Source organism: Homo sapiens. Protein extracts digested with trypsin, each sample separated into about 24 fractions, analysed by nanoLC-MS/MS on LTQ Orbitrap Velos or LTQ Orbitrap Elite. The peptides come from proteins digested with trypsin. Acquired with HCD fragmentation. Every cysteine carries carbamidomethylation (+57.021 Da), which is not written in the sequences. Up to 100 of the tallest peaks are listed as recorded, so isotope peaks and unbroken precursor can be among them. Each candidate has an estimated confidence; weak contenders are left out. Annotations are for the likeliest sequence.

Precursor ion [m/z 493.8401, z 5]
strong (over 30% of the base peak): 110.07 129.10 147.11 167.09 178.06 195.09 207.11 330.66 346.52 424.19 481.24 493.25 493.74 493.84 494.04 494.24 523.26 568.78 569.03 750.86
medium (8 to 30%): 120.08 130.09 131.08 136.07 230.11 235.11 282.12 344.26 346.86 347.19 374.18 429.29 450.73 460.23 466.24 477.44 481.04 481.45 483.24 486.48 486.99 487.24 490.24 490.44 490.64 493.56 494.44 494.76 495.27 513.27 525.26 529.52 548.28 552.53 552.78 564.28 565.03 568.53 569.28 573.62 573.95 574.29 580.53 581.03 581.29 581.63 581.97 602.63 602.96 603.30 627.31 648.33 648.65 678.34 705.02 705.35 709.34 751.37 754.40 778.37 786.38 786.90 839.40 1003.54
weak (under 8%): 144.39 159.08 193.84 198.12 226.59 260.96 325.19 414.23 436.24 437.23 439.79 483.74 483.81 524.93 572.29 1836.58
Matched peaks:
  110.07 H immonium
  120.08 F immonium
  129.10 y1-H2O
  130.09 y1-NH3
  147.11 y1
  167.09 a2
  195.09 b2
  230.11 internal SAA
  282.12 b3
  330.66 b7^2+
  346.52 y9^3+
  346.86 y9^3+ iso1
  347.19 y9^3+ iso2
  374.18 b8^2+
  424.19 b5
  481.04 parent-CH4SO^5+
  483.24 b10^2+
  483.74 b10^2+ iso1
  490.24 parent-H2O^5+
  490.44 parent-NH3^5+
  490.64 parent-NH3^5+ iso1
  493.84 parent^5+
  494.04 parent^5+ iso1
  494.24 parent^5+ iso2
  523.26 b6
  573.62 y15^3+
  573.95 y15^3+ iso1
  574.29 y15^3+ iso2
  602.63 y16^3+
  602.96 y16^3+ iso1
  603.30 y16^3+ iso2
  705.02 y19^3+
  705.35 y19^3+ iso1
  750.86 y13^2+
  786.38 y14^2+
Putative peptide: GHSAAVHSFAFSNDSRRM[+15.9949]ASVSK
Probability correct: 99%
PTMs: oxidation on M18
Chemical formula: C103H161N35O34S
Matched intensity: 50%
Bond coverage: 11 of 22
Order not shown by the fragments: G1-H2, F11-D14, S15-S22